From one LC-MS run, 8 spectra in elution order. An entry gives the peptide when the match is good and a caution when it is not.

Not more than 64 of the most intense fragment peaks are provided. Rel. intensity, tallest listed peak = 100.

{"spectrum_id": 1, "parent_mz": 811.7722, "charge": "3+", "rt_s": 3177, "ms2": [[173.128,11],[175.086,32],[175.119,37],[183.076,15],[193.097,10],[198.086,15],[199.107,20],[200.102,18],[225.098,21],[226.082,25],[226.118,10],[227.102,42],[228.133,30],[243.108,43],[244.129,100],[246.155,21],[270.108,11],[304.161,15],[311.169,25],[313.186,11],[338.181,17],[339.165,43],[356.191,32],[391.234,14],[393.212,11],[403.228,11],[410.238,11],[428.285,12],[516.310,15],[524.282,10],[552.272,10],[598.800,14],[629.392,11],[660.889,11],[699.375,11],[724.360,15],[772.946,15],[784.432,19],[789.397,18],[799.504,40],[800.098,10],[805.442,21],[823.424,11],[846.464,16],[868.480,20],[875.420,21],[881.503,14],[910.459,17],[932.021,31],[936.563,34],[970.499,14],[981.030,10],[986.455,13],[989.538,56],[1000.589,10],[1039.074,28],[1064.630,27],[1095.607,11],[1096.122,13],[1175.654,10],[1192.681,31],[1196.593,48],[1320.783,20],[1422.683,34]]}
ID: QNLVDTAEQLKQQHGLLLVER with an M+1 precursor (confidence 90%)
Monoisotopic mass: 2431.3183 Da
Explained intensity: 50%
Bonds covered: 15 of 20
Observed mass: 2432.295 Da (M+1 peak)
Labelled peaks: 989.538: y17++, 339.165: b3-NH3, 243.108: b2, 799.504: y7, 175.119: y1, 936.563: y8, 356.191: b3, 1192.681: y10, 932.021: y16++, 228.133: int. NL, 1039.074: y18++, 1064.630: y9, 226.082: b2-NH3, 225.098: b2-H2O, 805.442: precursor-H2O+++, 1320.783: y11, 338.181: b3-H2O, 772.946: y13-NH3++, 516.310: y4, 724.360: b7-H2O, 304.161: y2, 881.503: y15++, 1095.607: y19++, 403.228: y3, 660.889: y11++, 629.392: y5, 981.030: y17-NH3++, 552.272: b5-H2O, 1175.654: y10-NH3

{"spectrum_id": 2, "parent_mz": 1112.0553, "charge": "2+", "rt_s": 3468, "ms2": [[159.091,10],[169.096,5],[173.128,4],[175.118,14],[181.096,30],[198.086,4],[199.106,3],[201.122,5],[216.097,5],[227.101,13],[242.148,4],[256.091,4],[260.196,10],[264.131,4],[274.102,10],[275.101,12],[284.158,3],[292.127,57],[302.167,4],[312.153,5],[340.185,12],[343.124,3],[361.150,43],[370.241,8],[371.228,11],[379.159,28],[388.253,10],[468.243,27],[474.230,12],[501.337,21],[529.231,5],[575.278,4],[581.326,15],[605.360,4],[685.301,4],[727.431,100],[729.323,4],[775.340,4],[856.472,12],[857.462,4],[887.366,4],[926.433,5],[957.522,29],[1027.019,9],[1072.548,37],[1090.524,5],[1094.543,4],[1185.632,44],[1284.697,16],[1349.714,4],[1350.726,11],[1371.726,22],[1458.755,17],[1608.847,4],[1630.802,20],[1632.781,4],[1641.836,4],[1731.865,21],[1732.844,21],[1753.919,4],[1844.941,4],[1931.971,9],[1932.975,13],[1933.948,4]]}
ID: YQSLTD[Carbamidomethyl]SSVLDTEPELQIK (confidence 90%)
Monoisotopic mass: 2222.0954 Da
Explained intensity: 79%
Bonds covered: 15 of 18
Observed mass: 2222.096 Da
Labelled peaks: 727.431: y6, 292.127: b2, 1185.632: y10, 361.150: b3-H2O, 1072.548: y9, 957.522: y8, 379.159: b3, 468.243: int. PELQ, 1371.726: y12, 501.337: y4, 1731.865: y15, 1630.802: y14, 1458.755: y13, 1284.697: y11, 581.326: int. PELQI, 1932.975: y17 13C, 227.101: int. EP, 340.185: int. PEL, 474.230: b4-H2O, 275.101: b2-NH3, 856.472: y7, 371.228: y3-NH3, 260.196: y2, 274.102: int. TD[Carbamidomethyl], 388.253: y3, 1931.971: y17, 370.241: y3-H2O, 216.097: int. QS, 201.122: int. SL, 198.086: int. QS-H2O, 575.278: b5-H2O, 242.148: int. LQ, 256.091: int. TD[Carbamidomethyl]-H2O, 1844.941: y16, 173.128: int. SL-CO, 264.131: a2, 199.106: int. EP-CO

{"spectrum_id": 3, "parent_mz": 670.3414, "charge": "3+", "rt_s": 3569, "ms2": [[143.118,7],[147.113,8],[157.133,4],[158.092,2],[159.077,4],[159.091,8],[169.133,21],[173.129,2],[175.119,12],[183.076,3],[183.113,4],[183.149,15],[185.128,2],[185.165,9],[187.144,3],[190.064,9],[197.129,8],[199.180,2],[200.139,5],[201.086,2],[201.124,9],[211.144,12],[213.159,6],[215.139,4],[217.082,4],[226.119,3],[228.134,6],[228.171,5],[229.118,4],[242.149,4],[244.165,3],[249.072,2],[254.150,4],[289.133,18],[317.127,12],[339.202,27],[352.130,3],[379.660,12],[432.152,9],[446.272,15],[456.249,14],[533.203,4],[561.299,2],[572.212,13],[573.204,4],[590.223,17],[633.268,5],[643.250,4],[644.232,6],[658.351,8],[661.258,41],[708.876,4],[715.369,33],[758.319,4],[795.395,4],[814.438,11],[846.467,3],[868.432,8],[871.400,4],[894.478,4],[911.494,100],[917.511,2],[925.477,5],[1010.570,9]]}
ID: [Carbamidomethyl]-C[Carbamidomethyl]VDTGAPIQVPVGPDTLGR (confidence 75%)
Observed mass: 2008.002 Da
Labelled peaks: 911.494: y9, 661.258: b6, 715.369: y7, 339.202: int. PIQ, 169.133: int. VP-CO, 289.133: a2, 590.223: b5, 446.272: y4, 183.149: int. PI-CO, 456.249: y9++, 572.212: b5-H2O, 211.144: int. PI, 317.127: b2, 175.119: y1, 814.438: y8, 1010.570: y10, 190.064: a1, 432.152: b3, 658.351: y6, 197.129: int. VP, 228.134: int. QV, 200.139: int. QV-CO, 633.268: a6, 643.250: b6-H2O, 254.150: int. PVG, 217.082: int. DT, 533.203: b4, 159.077: int. TG, 758.319: b7, 215.139: int. TL, 242.149: int. IQ, 871.400: b8, 894.478: y9-NH3, 226.119: int. GAP, 187.144: int. TL-CO, 158.092: y1-NH3, 561.299: y5

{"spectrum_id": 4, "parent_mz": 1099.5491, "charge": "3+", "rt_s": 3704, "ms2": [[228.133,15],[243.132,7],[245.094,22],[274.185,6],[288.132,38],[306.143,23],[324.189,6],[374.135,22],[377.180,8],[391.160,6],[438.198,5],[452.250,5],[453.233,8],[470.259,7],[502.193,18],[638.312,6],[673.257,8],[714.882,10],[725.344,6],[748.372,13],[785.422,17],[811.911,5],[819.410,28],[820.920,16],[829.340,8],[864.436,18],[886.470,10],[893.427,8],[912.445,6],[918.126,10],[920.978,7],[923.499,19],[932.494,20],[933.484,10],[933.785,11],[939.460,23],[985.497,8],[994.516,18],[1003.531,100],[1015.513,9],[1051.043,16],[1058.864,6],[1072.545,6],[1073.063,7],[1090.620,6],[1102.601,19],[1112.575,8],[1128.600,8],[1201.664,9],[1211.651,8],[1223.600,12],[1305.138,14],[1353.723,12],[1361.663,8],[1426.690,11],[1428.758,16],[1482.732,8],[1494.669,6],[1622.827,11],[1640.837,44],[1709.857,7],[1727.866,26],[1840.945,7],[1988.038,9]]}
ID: QVIELYTED[Carbamidomethyl]GMDRPFFAVIETPGSGNVVR (confidence 10%) / QVIELYTEDGMD[Carbamidomethyl]RPFFAVIETPGSGNVVR (confidence 10%) / QVIELYTE[Carbamidomethyl]DGMDRPFFAVIETPGSGNVVR (confidence 10%)
Observed mass: 3295.625 Da
Labelled peaks for the leading candidate: 923.499: y17++, 785.422: y8, 1428.758: y14-NH3, 228.133: b2, 1305.138: b22++, 886.470: y9, 714.882: y14-NH3++, 1015.513: y10, 453.233: b4-NH3, 1128.600: y11, 470.259: b4, 324.189: b3-NH3, 274.185: y2, 452.250: b4-H2O

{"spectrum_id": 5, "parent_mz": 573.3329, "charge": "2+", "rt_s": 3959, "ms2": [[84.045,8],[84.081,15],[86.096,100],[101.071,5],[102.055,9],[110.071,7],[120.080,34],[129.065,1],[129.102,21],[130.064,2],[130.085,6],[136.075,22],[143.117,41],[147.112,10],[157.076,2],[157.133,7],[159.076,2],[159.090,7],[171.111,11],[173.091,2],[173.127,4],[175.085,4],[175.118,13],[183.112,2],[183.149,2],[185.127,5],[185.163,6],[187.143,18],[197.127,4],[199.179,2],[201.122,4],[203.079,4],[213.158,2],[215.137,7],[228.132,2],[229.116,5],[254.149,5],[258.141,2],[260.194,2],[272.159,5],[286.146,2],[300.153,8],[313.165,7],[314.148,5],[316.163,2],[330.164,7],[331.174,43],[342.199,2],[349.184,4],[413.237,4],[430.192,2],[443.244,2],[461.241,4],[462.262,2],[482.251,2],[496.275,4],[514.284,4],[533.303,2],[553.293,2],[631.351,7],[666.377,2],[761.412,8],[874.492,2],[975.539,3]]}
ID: GITIDIALW[Oxidation]K (confidence 75%)
Observed mass: 1144.651 Da
Labelled peaks: 86.096: immonium L/I, 331.174: y2-H2O, 143.117: a2, 129.102: y1-H2O, 84.081: immonium K-NH3, 171.111: b2, 147.112: y1, 300.153: int. DIA, 761.412: y6, 330.164: int. TID, 159.090: immonium W, 130.085: y1-NH3, 272.159: b3, 254.149: b3-H2O, 349.184: y2, 413.237: int. IDIA, 975.539: y8, 462.262: y3, 482.251: b5-H2O, 874.492: y7, 342.199: int. IDI, 443.244: int. ITID, 666.377: b7-H2O, 533.303: y4

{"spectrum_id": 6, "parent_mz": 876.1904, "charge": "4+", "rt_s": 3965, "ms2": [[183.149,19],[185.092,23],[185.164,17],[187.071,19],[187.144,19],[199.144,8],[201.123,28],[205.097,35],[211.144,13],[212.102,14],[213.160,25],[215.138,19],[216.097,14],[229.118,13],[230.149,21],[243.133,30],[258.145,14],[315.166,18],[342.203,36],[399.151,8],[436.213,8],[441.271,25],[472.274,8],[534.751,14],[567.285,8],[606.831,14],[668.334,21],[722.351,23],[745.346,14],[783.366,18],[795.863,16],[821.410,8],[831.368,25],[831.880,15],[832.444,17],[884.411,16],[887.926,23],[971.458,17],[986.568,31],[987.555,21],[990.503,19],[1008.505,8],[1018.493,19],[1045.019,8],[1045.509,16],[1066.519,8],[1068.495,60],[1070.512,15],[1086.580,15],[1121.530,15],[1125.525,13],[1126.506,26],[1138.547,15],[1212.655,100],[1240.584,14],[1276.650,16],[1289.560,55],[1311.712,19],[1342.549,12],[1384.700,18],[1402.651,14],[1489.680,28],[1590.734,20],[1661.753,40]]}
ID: TVVTDH[Carbamidomethyl]NAIDLDQAKIEDLLATPSTDTFSSAR (confidence 10%) / [Carbamidomethyl]-TVVTDHNAIDLDQAKIEDLLATPSTDTFSSAR (confidence 10%) / TVVTD[Carbamidomethyl]HNAIDLDQAKIEDLLATPSTDTFSSAR (confidence 5%)
Observed mass: 3500.732 Da
Labelled peaks for the leading candidate: 1068.495: y10, 201.123: b2, 668.334: y6, 1018.493: b18++, 990.503: b9-H2O, 783.366: y7, 971.458: y9, 884.411: y8, 1240.584: y12, 534.751: y10++, 1008.505: b9, 1066.519: b19-NH3++, 567.285: y5

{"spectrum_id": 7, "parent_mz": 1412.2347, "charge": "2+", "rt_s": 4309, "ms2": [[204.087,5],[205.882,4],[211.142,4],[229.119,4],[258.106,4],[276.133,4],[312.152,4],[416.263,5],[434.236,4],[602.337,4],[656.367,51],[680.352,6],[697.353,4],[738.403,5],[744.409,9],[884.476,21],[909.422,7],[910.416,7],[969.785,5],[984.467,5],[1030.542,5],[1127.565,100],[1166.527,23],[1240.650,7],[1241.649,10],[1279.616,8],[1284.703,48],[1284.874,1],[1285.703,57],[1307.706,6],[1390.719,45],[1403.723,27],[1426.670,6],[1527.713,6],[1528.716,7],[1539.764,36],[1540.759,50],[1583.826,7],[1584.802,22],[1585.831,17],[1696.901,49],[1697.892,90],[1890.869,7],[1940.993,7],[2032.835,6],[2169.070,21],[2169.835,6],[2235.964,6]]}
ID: TAVRIN[Deamidated]VEQDLPSDLAVQEAAWGLAR (confidence 90%)
Monoisotopic mass: 2822.4563 Da
Explained intensity: 70%
Bonds covered: 8 of 25
Observed mass: 2822.455 Da
Labelled peaks: 1127.565: b10, 1697.892: y16 13C, 1285.703: y12 13C, 656.367: b6, 1540.759: b14 13C, 1696.901: y16, 1284.703: y12, 1539.764: b14, 1403.723: precursor-NH3++, 884.476: b8, 1241.649: b11 13C, 744.409: y7, 1240.650: b11, 1583.826: y15, 416.263: y4, 738.403: b7-NH3, 602.337: y5, 258.106: int. EQ, 211.142: int. LP, 229.119: int. IN[Deamidated]

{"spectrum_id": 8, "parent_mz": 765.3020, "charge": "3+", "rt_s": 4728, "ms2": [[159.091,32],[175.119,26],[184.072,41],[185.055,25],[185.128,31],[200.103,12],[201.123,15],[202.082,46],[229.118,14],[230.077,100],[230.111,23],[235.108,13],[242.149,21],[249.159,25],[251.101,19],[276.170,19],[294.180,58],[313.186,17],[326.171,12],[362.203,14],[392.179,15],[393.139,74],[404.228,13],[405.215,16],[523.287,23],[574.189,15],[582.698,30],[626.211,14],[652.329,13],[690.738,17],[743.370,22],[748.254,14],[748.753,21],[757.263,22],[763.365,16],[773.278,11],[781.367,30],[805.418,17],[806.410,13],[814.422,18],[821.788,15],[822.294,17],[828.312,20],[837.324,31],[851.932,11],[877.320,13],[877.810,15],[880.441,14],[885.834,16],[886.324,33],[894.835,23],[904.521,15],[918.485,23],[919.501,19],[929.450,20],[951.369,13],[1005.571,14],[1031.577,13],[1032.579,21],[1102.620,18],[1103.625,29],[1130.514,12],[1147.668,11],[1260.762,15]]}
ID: NDYIDFGWDSFDEETQFK + a calcium ion in place of two protons (+37.947 Da) (site open) (confidence 90%)
Observed mass: 2292.884 Da
Labelled peaks: 230.077: b2, 393.139: b3, 294.180: y2, 202.082: a2, 886.324: y14-NH3++, 159.091: immonium W, 837.324: y13++, 781.367: y6, 894.835: y14++, 523.287: y4, 828.312: y13-H2O++, 276.170: y2-H2O, 405.215: y3-NH3, 763.365: y6-H2O, 885.834: y14-H2O++, 392.179: int. DYI, 652.329: y5, 404.228: y3-H2O

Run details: organism=Phaeodactylum tricornutum. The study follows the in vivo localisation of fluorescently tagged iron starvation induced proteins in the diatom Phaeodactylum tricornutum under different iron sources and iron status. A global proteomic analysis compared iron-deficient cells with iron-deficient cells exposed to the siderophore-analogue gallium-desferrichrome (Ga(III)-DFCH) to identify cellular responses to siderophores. The protease here was trypsin. Spectra were acquired on Q Exactive Plus.